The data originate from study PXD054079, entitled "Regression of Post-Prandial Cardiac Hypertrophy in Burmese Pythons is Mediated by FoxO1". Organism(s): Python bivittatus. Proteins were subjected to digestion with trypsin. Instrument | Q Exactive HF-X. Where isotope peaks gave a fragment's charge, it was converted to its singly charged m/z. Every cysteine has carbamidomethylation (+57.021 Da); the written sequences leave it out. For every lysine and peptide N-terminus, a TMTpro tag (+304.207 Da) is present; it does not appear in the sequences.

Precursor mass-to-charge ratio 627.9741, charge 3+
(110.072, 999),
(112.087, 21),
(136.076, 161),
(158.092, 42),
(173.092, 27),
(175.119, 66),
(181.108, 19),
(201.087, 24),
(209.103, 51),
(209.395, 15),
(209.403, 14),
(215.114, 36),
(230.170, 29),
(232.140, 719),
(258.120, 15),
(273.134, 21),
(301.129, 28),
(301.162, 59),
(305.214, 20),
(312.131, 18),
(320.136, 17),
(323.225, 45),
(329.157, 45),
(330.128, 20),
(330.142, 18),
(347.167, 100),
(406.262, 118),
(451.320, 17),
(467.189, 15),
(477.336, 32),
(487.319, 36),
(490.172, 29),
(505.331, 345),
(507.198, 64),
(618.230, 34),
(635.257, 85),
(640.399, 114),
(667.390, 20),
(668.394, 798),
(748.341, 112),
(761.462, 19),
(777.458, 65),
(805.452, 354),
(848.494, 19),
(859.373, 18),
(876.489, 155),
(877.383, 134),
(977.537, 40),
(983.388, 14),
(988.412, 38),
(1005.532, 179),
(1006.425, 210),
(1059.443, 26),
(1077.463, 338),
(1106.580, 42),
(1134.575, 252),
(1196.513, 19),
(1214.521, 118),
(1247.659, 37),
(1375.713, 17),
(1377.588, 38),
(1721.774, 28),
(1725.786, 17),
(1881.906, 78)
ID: TVYHAEEIQCN(deam)GR
Confidence: confident
Chemical formula: C73[13C]7H125N21[15N]2O27S
Theoretical neutral mass: 1880.9012 Da
Error: -0.4 ppm
Backbone bonds with an ion: 12 of 12
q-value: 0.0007
Species: Python bivittatus
Peak identities:
(110.072, 999) (imm(H)),
(112.087, 21) (imm(R-NH3)),
(136.076, 161) (imm(Y)),
(158.092, 42) (y1-NH3),
(173.092, 27) (internal AE-CO),
(175.119, 66) (y1),
(181.108, 19) (internal HA-CO),
(201.087, 24) (internal AE),
(209.103, 51) (internal HA),
(209.395, 15) (n/a),
(209.403, 14) (n/a),
(215.114, 36) (y2-NH3),
(230.170, 29) (n/a),
(232.140, 719) (y2),
(258.120, 15) (n/a),
(273.134, 21) (internal YH-CO),
(301.129, 28) (internal YH),
(301.162, 59) (n/a),
(305.214, 20) (intact tag),
(312.131, 18) (n/a),
(320.136, 17) (n/a),
(323.225, 45) (n/a),
(329.157, 45) (y3-H2O),
(330.128, 20) (internal AEE),
(330.142, 18) (y3-NH3),
(347.167, 100) (y3),
(406.262, 118) (b1),
(451.320, 17) (n/a),
(467.189, 15) (internal HAEE),
(477.336, 32) (a2),
(487.319, 36) (b2-H2O),
(490.172, 29) (y4-NH3),
(505.331, 345) (b2),
(507.198, 64) (y4),
(618.230, 34) (y5-NH3),
(635.257, 85) (y5),
(640.399, 114) (a3),
(667.390, 20) (n/a),
(668.394, 798) (b3),
(748.341, 112) (y6),
(761.462, 19) (n/a),
(777.458, 65) (a4),
(805.452, 354) (b4),
(848.494, 19) (a5),
(859.373, 18) (y7-H2O),
(876.489, 155) (b5),
(877.383, 134) (y7),
(977.537, 40) (a6),
(983.388, 14) (n/a),
(988.412, 38) (y8-H2O),
(1005.532, 179) (b6),
(1006.425, 210) (y8),
(1059.443, 26) (y9-H2O),
(1077.463, 338) (y9),
(1106.580, 42) (a7),
(1134.575, 252) (b7),
(1196.513, 19) (y10-H2O),
(1214.521, 118) (y10),
(1247.659, 37) (b8),
(1375.713, 17) (b9),
(1377.588, 38) (y11),
(1721.774, 28) (n/a),
(1725.786, 17) (n/a),
(1881.906, 78) (p)